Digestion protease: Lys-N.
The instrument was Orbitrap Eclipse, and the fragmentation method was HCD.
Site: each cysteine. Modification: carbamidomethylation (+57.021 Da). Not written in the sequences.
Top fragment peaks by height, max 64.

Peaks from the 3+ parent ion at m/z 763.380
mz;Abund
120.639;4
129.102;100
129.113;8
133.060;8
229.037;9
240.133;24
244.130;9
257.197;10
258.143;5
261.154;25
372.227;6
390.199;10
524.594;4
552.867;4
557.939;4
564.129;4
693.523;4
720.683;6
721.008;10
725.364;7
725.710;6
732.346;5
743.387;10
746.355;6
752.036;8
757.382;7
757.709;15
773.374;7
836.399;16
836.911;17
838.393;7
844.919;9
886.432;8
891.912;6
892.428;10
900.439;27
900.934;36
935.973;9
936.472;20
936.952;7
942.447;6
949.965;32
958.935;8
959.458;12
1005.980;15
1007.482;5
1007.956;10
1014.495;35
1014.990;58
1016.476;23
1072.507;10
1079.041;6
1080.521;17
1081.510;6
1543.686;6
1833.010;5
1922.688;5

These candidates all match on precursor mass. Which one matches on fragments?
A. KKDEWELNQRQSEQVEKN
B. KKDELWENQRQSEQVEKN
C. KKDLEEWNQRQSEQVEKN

C (KKDLEEWNQRQSEQVEKN).

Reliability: almost certain
Peaks accounted for: 129.102 b2 2+, 129.113 imm(R), 133.060 y1, 240.133 internal EK-H2O, 244.130 y2-NH3, 257.197 b2, 258.143 internal EK, 261.154 y2, 372.227 b3, 390.199 y3, 720.683 y17 3+, 743.387 b6, 746.355 y6, 757.382 precursor-H2O 3+, 757.709 precursor-NH3 3+, 773.374 y12 2+, 836.399 b13 2+, 891.912 b14-NH3 2+, 900.439 b14 2+, 900.934 b14 2+ isotope, 949.965 b15 2+, 1005.980 b16-NH3 2+, 1007.482 y16-H2O 2+, 1007.956 y16-NH3 2+, 1014.495 b16 2+, 1014.990 b16 2+ isotope, 1016.476 y16 2+, 1080.521 y17 2+